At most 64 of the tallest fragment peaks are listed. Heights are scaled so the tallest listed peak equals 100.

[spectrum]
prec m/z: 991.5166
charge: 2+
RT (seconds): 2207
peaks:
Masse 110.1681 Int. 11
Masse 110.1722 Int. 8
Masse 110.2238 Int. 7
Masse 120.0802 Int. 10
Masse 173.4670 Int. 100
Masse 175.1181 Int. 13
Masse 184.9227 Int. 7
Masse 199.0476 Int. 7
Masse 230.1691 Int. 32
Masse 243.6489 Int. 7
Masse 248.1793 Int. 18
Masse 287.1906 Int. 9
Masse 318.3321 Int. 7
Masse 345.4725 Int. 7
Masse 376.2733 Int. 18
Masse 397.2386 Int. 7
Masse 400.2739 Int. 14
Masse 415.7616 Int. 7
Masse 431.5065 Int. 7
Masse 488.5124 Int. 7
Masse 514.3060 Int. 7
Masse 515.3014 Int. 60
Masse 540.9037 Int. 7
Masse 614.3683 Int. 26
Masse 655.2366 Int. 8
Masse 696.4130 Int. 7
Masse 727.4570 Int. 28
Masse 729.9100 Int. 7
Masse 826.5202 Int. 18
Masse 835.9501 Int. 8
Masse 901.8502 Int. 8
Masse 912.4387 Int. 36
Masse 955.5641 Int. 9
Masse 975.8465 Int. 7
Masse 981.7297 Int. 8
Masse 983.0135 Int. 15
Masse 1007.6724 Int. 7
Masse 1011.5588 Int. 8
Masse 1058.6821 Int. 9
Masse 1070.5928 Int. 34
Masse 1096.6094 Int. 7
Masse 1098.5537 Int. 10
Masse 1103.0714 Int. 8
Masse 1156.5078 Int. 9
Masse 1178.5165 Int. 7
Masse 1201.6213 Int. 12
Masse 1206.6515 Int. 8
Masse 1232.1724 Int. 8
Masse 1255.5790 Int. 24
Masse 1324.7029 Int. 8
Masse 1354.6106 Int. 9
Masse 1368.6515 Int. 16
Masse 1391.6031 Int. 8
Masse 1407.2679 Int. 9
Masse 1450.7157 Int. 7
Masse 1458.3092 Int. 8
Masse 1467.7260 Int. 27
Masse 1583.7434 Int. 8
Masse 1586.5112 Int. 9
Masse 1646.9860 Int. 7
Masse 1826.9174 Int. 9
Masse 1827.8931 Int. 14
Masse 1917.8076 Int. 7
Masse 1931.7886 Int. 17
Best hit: [+229.1629]-GLDVIVEDMAFSGLMR [99%]
Molecular formula: C84[13C]4H145N20[15N]O26S2
Theoretical neutral mass: 1981.0216 Da
Precursor mass error: -1.5 ppm
Matched intensity: 43%
Cleavages seen: 10 of 15
From protein: Putative lipid-binding protein (CTHT_0056130, G0SC68)
Residues: 338-353
Species: Chaetomium thermophilum
Residues the ladder does not order: A10-M15
Fragment ions: {"120.0802": "imm(F)", "175.1181": "y1", "230.1691": "cleaved tag", "287.1906": "b1", "400.2739": "b2", "515.3014": "b3", "614.3683": "b4", "727.4570": "b5", "826.5202": "b6", "912.4387": "y8", "955.5641": "b7", "1070.5928": "b8", "1156.5078": "y10", "1201.6213": "b9", "1255.5790": "y11", "1368.6515": "y12", "1467.7260": "y13"}

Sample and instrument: Sample organism: Thermochaetoides thermophila. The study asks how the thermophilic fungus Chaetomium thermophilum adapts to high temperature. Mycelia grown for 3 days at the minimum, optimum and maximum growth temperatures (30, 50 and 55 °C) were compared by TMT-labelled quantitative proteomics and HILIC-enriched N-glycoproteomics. Sample conditions: strain: CGMCC 3.17990; material: mycelium; medium: CCM medium; time: 3 days growth; temperature: 30, 50 and 55 °C mixed in one TMT set; fraction: 5. Protease: trypsin. Acquisition: HCD on Q Exactive Plus.